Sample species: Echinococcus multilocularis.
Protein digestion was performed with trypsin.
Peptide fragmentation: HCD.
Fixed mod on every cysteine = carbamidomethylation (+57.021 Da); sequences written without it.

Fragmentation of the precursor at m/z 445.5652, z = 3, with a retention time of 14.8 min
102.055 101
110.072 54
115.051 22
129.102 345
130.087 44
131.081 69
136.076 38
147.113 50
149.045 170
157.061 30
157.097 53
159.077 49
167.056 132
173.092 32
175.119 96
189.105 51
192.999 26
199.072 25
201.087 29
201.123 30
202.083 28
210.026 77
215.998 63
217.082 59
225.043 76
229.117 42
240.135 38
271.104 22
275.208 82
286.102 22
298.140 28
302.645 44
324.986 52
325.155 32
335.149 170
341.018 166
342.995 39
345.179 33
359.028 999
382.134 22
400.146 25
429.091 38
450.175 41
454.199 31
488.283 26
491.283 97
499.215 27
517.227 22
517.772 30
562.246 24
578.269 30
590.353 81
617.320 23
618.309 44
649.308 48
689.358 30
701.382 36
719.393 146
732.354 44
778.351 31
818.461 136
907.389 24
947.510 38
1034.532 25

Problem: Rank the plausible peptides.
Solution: VGGSSEVEVSEKK 99%

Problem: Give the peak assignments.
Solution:
ion	m/z
immonium E	102.055
a2	129.102
y1-NH3	130.087
y1	147.113
b2	157.097
int. GGS	202.083
y2	275.208
int. SEK	345.179
y4	491.283
b6-H2O	499.215
b6	517.227
y9^2+	517.772
y5	590.353
y12^2+	618.309
y6-H2O	701.382
y6	719.393
y7	818.461
y8	947.510
y9	1034.532

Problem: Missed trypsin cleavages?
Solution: missed=1; after K12.

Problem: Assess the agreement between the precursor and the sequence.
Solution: We calculate m/z 445.5648, so the error is +0.9 ppm.

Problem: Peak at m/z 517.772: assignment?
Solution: The peak at m/z 517.772 is the ion y9^2+, which here means the last 9 residues (SEVEVSEKK), charge 2+.

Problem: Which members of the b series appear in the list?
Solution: b2 and b6.